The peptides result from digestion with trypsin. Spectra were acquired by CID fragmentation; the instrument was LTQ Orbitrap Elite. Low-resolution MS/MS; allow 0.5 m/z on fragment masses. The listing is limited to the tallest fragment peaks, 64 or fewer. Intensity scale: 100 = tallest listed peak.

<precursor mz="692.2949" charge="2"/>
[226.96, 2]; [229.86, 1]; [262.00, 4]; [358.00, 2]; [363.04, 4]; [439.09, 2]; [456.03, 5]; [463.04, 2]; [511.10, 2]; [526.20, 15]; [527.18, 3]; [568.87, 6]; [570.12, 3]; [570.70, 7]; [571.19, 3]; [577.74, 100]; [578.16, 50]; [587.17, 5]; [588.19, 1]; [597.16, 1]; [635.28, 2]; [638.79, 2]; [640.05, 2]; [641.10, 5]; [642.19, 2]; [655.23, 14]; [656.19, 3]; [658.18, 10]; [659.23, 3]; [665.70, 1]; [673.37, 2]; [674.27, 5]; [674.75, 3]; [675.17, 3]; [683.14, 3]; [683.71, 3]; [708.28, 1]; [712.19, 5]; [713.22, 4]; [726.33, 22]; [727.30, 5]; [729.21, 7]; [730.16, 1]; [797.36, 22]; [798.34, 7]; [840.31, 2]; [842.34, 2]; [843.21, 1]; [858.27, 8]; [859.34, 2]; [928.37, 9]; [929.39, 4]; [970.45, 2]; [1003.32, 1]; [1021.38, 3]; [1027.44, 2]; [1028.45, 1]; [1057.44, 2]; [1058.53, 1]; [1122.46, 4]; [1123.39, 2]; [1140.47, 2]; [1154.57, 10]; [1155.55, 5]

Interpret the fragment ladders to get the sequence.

Given a precursor m/z of 692.2949 and a charge of 2+, the neutral mass equals 1382.575 Da.

y ladder from the C-terminus, baseline water + proton = 19.018:
y2 262.00: +242.98 = a gap that could be D + K/Q, or E + N, or G + W, or R + S
y3 363.04: +101.04 = T
y4 526.20: +163.16 = Y
y5 655.23: +129.03 = E
y6 726.33: +71.10 = A
y7 797.36: +71.03 = A
y8 928.37: +131.01 = M
y9 1057.44: +129.07 = E
y10 1154.57: +97.13 = P
Step from the last y ion to MH+: 229.01 = a gap that could be D + N, or K/Q + T

b ladder from the N-terminus, baseline proton = 1.007:
b 456.03: +455.02 = a gap that this step does not resolve
b 587.17: +131.14 = M
b 658.18: +71.01 = A
b 729.21: +71.03 = A
b 858.27: +129.06 = E
b 1021.38: +163.11 = Y
b 1122.46: +101.08 = T
MH+ minus water minus the last b ion: 243.11 = a gap that could be D + K/Q, or E + N, or G + W, or R + S

Sequence with mass gaps: {229.01}PEMAAEYT{242.98}.

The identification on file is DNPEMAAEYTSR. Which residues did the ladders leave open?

229.01: DN, 229.070 by calculation
242.98: SR, 243.133 by calculation
The peptide's calculated mass is 1382.577 Da.

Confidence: high
Fragment ions: 262.00 y(2); 363.04 y(3); 439.09 b(4)-17; 456.03 b(4); 526.20 y(4); 527.18 y(4) M+1; 570.12 b(5)-17; 577.74 y(10)^2; 587.17 b(5); 588.19 b(5) M+1; 641.10 b(6)-17; 642.19 b(6)-17 M+1; 655.23 y(5); 656.19 y(5) M+1; 658.18 b(6); 659.23 b(6) M+1; 708.28 y(6)-18; 712.19 b(7)-17; 726.33 y(6); 727.30 y(6) M+1; 729.21 b(7); 730.16 b(7) M+1; 797.36 y(7); 798.34 y(7) M+1; 840.31 b(8)-18; 858.27 b(8); 859.34 b(8) M+1; 928.37 y(8); 929.39 y(8) M+1; 1003.32 b(9)-18; 1021.38 b(9); 1057.44 y(9); 1058.53 y(9) M+1; 1122.46 b(10); 1123.39 b(10) M+1; 1154.57 y(10); 1155.55 y(10) M+1